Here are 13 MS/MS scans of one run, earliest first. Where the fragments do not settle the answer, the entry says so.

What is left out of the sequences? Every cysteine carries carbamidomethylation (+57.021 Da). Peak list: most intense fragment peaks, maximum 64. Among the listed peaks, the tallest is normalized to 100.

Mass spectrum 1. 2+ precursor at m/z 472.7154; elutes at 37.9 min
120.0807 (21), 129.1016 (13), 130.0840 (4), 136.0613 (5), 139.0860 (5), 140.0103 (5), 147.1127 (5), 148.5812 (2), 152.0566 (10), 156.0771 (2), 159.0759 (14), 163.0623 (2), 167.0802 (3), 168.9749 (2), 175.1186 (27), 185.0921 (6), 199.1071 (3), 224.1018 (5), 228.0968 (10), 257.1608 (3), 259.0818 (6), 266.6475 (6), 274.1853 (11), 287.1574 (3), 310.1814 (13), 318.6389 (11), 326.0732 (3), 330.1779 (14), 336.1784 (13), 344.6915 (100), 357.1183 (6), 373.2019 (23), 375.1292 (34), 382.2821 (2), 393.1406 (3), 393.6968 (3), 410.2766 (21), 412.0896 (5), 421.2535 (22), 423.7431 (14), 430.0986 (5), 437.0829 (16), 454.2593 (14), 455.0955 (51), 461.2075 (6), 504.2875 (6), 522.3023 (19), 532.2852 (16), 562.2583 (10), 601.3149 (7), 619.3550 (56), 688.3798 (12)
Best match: TGS(ph)PTFVR, probability 99%
PTMs: phosphorylation on S3; Mass error: -0.2 ppm; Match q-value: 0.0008
Fragment assignments: 175.1186 y1 | 274.1853 y2 | 421.2535 y3 | 522.3023 y4 | 619.3550 y5 | 310.1814 y5^2 | 159.0759 b2 | 326.0732 b3 | 257.1608 y2-NH3 | 504.2875 y4-H2O | 688.3798 y6-H3PO4 | 344.6915 y6-H3PO4^2 | 373.2019 y7-H3PO4^2 | 228.0968 b3-H3PO4 | 199.1071 int(PT) | 120.0807 F immonium

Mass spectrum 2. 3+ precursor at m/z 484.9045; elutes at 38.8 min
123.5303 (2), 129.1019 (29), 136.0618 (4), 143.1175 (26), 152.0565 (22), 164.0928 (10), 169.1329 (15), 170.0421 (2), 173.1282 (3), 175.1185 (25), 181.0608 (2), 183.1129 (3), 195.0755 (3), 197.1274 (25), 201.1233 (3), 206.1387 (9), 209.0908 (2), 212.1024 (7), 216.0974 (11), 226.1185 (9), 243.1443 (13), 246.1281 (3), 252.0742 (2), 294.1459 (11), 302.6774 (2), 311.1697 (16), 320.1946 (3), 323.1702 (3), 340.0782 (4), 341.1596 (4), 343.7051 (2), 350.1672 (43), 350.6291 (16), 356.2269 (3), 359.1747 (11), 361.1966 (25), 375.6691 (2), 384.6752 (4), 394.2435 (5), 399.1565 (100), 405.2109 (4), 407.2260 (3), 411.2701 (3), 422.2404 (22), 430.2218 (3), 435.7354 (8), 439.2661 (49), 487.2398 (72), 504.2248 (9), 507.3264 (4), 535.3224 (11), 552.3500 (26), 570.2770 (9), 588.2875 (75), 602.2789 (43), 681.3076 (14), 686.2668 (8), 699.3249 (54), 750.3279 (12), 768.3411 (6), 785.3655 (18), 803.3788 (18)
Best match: KNPVISQTGS(ph)WR, probability 98%
PTMs: phosphorylation on S10; Mass error: -0.4 ppm
Fragment assignments: 175.1185 y1 | 361.1966 y2 | 686.2668 y5 | 243.1443 b2 | 439.2661 b4 | 552.3500 b5 | 320.1946 b6^2 | 430.2218 y3-H3PO4 | 487.2398 y4-H3PO4 | 588.2875 y5-H3PO4 | 399.1565 y6-NH3^2 | 803.3788 y7-H3PO4 | 226.1185 b2-NH3 | 323.1702 b3-NH3 | 422.2404 b4-NH3 | 535.3224 b5-NH3 | 411.2701 a4 | 169.1329 int(PV-CO) | 173.1282 int(IS-CO) | 183.1129 int(IS-H2O) | 197.1274 int(PV) | 201.1233 int(IS) | 212.1024 int(NP) | 216.0974 int(SQ) | 311.1697 int(NPV)

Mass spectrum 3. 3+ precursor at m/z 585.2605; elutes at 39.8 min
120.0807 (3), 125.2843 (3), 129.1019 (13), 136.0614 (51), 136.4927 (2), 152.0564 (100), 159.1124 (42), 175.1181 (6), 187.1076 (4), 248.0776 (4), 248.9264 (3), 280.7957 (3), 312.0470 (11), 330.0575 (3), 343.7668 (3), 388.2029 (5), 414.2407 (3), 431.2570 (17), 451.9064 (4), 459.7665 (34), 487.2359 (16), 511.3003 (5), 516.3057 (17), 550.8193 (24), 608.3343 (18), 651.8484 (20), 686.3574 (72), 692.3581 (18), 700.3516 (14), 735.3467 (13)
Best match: SVS(ph)SDS(ph)LGPPRPAPAR, probability 90% or SVSS(ph)DS(ph)LGPPRPAPAR, probability 5%
The site of the modification is ambiguous.
PTMs: phosphorylation on S3 and phosphorylation on S6; Mass error: -0.0 ppm
Fragment assignments for the leading candidate: 175.1181 y1 | 414.2407 y4 | 511.3003 y5 | 431.2570 y8^2 | 459.7665 y9^2 | 516.3057 y10^2 | 187.1076 b2 | 550.8193 y11-H3PO4^2 | 608.3343 y12-H3PO4^2 | 651.8484 y13-H3PO4^2 | 735.3467 y14-H3PO4^2 | 159.1124 a2

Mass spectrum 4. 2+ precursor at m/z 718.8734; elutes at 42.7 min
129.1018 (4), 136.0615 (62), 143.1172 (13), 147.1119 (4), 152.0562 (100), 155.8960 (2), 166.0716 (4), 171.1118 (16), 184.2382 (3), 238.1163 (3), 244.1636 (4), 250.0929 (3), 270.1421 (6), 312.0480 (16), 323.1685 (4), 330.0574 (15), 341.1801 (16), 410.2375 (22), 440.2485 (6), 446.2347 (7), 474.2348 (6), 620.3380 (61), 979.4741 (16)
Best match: AVSTVVVTTAPS(ph)PK, probability 85% or another sequence or form, probability 15%
PTMs: phosphorylation on S12; Mass error: -0.1 ppm
Fragment assignments: 147.1119 y1 | 244.1636 y2 | 979.4741 y9 | 171.1118 b2 | 129.1018 y1-H2O | 410.2375 y4-H3PO4 | 341.1801 b4-H2O | 440.2485 b5-H2O | 143.1172 a2

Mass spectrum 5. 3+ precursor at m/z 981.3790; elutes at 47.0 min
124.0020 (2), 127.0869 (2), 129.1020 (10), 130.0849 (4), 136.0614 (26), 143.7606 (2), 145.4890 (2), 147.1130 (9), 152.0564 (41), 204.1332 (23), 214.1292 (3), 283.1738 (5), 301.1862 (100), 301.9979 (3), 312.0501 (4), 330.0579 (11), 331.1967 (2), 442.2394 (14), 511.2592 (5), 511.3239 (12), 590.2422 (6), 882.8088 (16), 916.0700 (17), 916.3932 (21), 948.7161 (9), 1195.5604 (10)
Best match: GRLDS(ph)S(ph)EMDHSENEDYTMSSPLPGK, probability 35% or GRLDS(ph)SEMDHS(ph)ENEDYTMSSPLPGK, probability 35% or GRLDSS(ph)EMDHS(ph)ENEDYTMSSPLPGK, probability 15% or another sequence or form, probability 15%
The site of the modification is ambiguous.
Fragment assignments for the leading candidate: 147.1130 y1 | 204.1332 y2 | 301.1862 y3 | 511.3239 y5 | 1195.5604 y11 | 214.1292 b2 | 442.2394 b4 | 129.1020 y1-H2O | 130.0849 y1-NH3 | 283.1738 y3-H2O | 511.2592 b5-H3PO4 | 882.8088 b15-H3PO4^2 | 948.7161 precursor-H3PO4^3

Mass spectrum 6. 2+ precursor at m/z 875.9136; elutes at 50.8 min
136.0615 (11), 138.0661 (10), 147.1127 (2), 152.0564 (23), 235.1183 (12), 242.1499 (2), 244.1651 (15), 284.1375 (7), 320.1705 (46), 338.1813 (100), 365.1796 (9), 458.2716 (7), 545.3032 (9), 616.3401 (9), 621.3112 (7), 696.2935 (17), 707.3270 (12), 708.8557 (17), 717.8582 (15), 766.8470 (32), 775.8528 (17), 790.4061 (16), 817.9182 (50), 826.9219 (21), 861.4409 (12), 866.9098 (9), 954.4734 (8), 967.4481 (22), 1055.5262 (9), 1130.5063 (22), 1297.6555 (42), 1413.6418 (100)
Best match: SLHPWYGITPTSS(ph)PK, probability 60% or SLHPWYGITPTS(ph)SPK, probability 25% or SLHPWYGITPT(ph)SSPK, probability 15%
The site of the modification is ambiguous.
Fragment assignments for the leading candidate: 147.1127 y1 | 244.1651 y2 | 696.2935 y6 | 967.4481 y9 | 1130.5063 y10 | 1413.6418 y12 | 707.3270 y12^2 | 775.8528 y13^2 | 338.1813 b3 | 621.3112 b5 | 954.4734 b8 | 1055.5262 b9 | 766.8470 y13-H2O^2 | 320.1705 b3-H2O | 826.9219 precursor-H3PO4^2 | 866.9098 precursor-H2O^2 | 235.1183 int(HP) | 284.1375 int(PW)

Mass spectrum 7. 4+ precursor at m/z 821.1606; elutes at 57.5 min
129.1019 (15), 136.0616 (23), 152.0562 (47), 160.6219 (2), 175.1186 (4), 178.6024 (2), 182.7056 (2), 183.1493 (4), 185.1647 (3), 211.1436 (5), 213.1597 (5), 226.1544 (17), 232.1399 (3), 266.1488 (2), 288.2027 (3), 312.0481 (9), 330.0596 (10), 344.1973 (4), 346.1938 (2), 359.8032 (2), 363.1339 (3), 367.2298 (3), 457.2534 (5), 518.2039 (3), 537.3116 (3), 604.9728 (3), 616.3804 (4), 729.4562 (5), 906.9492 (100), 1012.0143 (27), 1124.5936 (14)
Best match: LPS(ph)VEEAEVPKPLPPASKDEDEDIQSILR, probability 90%
PTMs: phosphorylation on S3; Mass error: +0.5 ppm; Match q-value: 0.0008
Fragment assignments: 175.1186 y1 | 288.2027 y2 | 616.3804 y5 | 729.4562 y6 | 906.9492 y16^2 | 604.9728 y16^3 | 1012.0143 y18^2 | 1124.5936 y20^2 | 211.1436 b2 | 183.1493 a2 | 226.1544 int(PK) | 266.1488 int(PPA)

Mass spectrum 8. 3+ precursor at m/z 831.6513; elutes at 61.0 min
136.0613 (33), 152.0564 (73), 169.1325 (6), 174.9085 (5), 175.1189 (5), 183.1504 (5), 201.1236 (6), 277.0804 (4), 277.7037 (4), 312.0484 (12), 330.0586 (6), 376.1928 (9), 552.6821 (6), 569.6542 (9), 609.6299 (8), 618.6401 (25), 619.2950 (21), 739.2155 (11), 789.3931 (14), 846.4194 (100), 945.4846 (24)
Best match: M(ox)ES(ph)HS(ph)EDEDLAGAVGGLGWNSR, probability 90%
PTMs: oxidation on M1, phosphorylation on S3 and phosphorylation on S5; Mass error: -1.3 ppm; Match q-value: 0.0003
Fragment assignments: 175.1189 y1 | 376.1928 y3 | 619.2950 y5 | 789.3931 y7 | 846.4194 y8 | 945.4846 y9 | 277.0804 b2 | 618.6401 b9^2 | 739.2155 b12^2 | 569.6542 b9-H3PO4^2 | 609.6299 b9-H2O^2

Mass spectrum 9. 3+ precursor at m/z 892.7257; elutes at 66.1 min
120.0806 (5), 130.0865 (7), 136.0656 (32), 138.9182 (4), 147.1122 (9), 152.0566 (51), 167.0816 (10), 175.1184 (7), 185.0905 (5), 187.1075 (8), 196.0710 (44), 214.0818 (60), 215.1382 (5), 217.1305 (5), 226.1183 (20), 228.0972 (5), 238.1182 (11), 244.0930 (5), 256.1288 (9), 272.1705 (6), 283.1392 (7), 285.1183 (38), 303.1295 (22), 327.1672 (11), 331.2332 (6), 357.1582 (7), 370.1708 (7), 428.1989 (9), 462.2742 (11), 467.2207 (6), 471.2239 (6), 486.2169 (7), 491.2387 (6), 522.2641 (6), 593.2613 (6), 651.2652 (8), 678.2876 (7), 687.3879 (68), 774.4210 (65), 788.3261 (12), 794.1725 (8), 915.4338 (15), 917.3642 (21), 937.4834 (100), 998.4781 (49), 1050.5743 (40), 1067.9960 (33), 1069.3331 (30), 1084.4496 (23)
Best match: LENEGS(ph)DEDIETDVLYSPQMALK, probability 85% or another sequence or form, probability 15%
PTMs: phosphorylation on S6; Mass error: -0.3 ppm; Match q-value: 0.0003
Fragment assignments: 147.1122 y1 | 331.2332 y3 | 462.2742 y4 | 687.3879 y6 | 774.4210 y7 | 937.4834 y8 | 1050.5743 y9 | 486.2169 b4 | 1069.3331 b9 | 130.0865 y1-NH3 | 1084.4496 b10-H3PO4 | 215.1382 a2 | 357.1582 int(PQM) | 428.1989 int(PQMA)

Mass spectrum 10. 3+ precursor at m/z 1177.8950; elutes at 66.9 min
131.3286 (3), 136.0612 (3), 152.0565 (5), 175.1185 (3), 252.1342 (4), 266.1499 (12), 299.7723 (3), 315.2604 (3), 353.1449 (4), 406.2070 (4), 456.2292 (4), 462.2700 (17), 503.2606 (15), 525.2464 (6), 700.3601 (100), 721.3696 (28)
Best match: GAMPPAPVPAGTPAPPGPATMMPDGTLGLT(ph)PPTTER, probability 45% or GAMPPAPVPAGTPAPPGPATMMPDGT(ph)LGLTPPTTER, probability 10% or another sequence or form, probability 45%
The site of the modification is ambiguous.
Fragment assignments for the leading candidate: 175.1185 y1 | 700.3601 y6 | 525.2464 b6 | 721.3696 b8 | 252.1342 int(PPG) | 266.1499 int(PPA) | 462.2700 int(PPAPV)

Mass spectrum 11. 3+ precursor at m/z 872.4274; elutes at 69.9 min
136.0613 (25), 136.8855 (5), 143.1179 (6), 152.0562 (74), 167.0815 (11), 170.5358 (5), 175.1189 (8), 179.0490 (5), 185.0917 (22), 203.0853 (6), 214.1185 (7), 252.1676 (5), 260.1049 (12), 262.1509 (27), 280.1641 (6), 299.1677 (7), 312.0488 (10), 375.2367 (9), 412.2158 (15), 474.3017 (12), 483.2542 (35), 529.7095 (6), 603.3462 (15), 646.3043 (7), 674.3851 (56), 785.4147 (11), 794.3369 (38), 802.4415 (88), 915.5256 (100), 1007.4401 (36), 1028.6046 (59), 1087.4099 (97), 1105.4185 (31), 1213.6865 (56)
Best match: RSSYEDS(ph)SLPSINALLQAEVLSR, probability 30% or RSS(ph)YEDSSLPSINALLQAEVLSR, probability 30% or RS(ph)SYEDSSLPSINALLQAEVLSR, probability 30% or RSSYEDSS(ph)LPSINALLQAEVLSR, probability 10%
The site of the modification is ambiguous.
Fragment assignments for the leading candidate: 175.1189 y1 | 262.1509 y2 | 375.2367 y3 | 474.3017 y4 | 603.3462 y5 | 674.3851 y6 | 802.4415 y7 | 915.5256 y8 | 1028.6046 y9 | 1213.6865 y11 | 1105.4185 b9 | 794.3369 b14^2 | 785.4147 y7-NH3 | 1007.4401 b9-H3PO4 | 1087.4099 b9-H2O | 167.0815 int(PS-H2O) | 185.0917 int(PS) | 412.2158 int(PSIN) | 483.2542 int(PSINA)

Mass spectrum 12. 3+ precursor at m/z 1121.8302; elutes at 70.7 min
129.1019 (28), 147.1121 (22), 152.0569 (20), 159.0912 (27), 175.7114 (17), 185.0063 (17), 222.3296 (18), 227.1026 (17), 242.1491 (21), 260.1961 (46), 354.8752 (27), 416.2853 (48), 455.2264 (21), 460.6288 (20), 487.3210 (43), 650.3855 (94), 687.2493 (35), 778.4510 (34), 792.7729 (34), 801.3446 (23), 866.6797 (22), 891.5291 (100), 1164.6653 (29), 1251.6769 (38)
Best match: LGAT(ph)PETDEDLAWDSDNDSSSSVLQYAGVLK, probability 45% or LGATPETDEDLAWDS(ph)DNDSSSSVLQYAGVLK, probability 20% or LGATPET(ph)DEDLAWDSDNDSSSSVLQYAGVLK, probability 10% or LGATPETDEDLAWDSDNDS(ph)SSSVLQYAGVLK, probability 5% or another sequence or form, probability 20%
The site of the modification is ambiguous.
Fragment assignments for the leading candidate: 147.1121 y1 | 260.1961 y2 | 416.2853 y4 | 487.3210 y5 | 650.3855 y6 | 778.4510 y7 | 891.5291 y8 | 1164.6653 y11 | 1251.6769 y12 | 242.1491 b3 | 129.1019 y1-H2O | 227.1026 int(PE) | 687.2493 int(PETDED) | 159.0912 W immonium

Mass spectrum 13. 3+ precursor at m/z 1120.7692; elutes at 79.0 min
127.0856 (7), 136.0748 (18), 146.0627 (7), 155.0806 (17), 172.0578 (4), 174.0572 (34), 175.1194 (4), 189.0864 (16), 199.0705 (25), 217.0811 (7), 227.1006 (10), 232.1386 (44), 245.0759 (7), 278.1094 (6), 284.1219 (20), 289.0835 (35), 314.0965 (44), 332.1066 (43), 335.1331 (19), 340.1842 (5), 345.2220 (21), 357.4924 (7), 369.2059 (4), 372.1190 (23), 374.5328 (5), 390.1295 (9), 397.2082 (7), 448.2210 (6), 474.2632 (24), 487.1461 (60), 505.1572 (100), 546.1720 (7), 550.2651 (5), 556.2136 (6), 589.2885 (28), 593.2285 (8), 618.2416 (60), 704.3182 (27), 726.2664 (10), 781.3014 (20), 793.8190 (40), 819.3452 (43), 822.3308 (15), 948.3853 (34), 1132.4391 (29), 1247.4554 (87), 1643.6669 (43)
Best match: (ac)-MDTDLYDEFGNYIGPELDS(ph)DEDDDELGR, probability 99%
PTMs: acetylation on the N-terminus and phosphorylation on S19; Mass error: -0.1 ppm
Fragment assignments: 175.1194 y1 | 232.1386 y2 | 345.2220 y3 | 474.2632 y4 | 589.2885 y5 | 704.3182 y6 | 819.3452 y7 | 948.3853 y8 | 174.0572 b1 | 289.0835 b2 | 390.1295 b3 | 505.1572 b4 | 618.2416 b5 | 781.3014 b6 | 1132.4391 y10-H3PO4 | 1247.4554 y11-H3PO4 | 793.8190 y14-H3PO4^2 | 1643.6669 y15-H3PO4 | 822.3308 y15-H3PO4^2 | 372.1190 b3-H2O | 487.1461 b4-H2O | 146.0627 a1 | 127.0856 int(GP-CO) | 155.0806 int(GP) | 189.0864 int(DT-CO) | 199.0705 int(DT-H2O) | 217.0811 int(DT) | 227.1006 int(PE) | 245.0759 int(DE) | 278.1094 int(NY) | 284.1219 int(GPE) | 314.0965 int(DTD-H2O) | 332.1066 int(DTD) | 335.1331 int(GNY) | 340.1842 int(PEL) | 397.2082 int(IGPE) | 136.0748 Y immonium

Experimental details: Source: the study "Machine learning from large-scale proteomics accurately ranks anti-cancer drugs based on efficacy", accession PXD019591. The analysed material came from Homo sapiens. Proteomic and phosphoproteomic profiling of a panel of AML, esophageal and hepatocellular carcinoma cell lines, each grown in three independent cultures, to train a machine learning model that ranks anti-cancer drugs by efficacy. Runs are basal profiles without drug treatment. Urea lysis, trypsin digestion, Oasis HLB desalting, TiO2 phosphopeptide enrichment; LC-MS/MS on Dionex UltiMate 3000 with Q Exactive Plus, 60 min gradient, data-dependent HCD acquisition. Sample conditions: material: cancer cell line. Protease for the digest: trypsin. The mass spectrometer was Q Exactive Plus.